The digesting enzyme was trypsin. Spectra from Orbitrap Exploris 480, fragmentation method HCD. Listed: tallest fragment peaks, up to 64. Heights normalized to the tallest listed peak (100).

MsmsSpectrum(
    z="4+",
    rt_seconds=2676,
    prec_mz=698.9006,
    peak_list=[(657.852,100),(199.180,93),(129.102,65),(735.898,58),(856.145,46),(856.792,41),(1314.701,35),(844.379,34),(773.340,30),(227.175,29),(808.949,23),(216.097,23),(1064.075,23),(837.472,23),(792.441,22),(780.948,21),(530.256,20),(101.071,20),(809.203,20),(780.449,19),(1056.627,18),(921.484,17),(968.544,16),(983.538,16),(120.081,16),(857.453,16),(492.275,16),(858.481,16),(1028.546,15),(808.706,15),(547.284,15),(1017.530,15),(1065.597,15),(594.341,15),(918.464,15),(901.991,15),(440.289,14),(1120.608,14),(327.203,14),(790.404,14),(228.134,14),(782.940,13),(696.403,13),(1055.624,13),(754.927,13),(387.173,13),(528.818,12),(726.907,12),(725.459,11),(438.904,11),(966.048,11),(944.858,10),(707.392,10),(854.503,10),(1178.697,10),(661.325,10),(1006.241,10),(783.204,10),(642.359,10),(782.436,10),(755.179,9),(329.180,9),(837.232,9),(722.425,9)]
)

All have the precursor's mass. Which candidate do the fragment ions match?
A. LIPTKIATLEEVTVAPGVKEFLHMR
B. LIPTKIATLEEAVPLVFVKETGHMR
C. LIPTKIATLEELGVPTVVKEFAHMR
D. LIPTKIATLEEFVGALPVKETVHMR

LIPTKIATLEELGVPTVVKEFAHMR, candidate C. Matched b and y fragment ions: 7 for A, 8 for B, 15 for C and 7 for D.

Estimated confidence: 99%
Marked peaks: 661.325 = y5, 918.464 = y7, 1017.530 = y8, 1314.701 = y11, 657.852 = y11²⁺, 438.904 = y11³⁺, 707.392 = y12²⁺, 735.898 = y13²⁺, 792.441 = y14²⁺, 921.484 = y16²⁺, 1028.546 = y18²⁺, 1064.075 = y19²⁺, 1120.608 = y20²⁺, 856.145 = y23³⁺, 642.359 = y23⁴⁺, 227.175 = b2, 773.340 = y6-NH3, 387.173 = y6-NH3²⁺, 199.180 = a2, 327.203 = internal PTK, 440.289 = internal IPTK, 120.081 = immonium F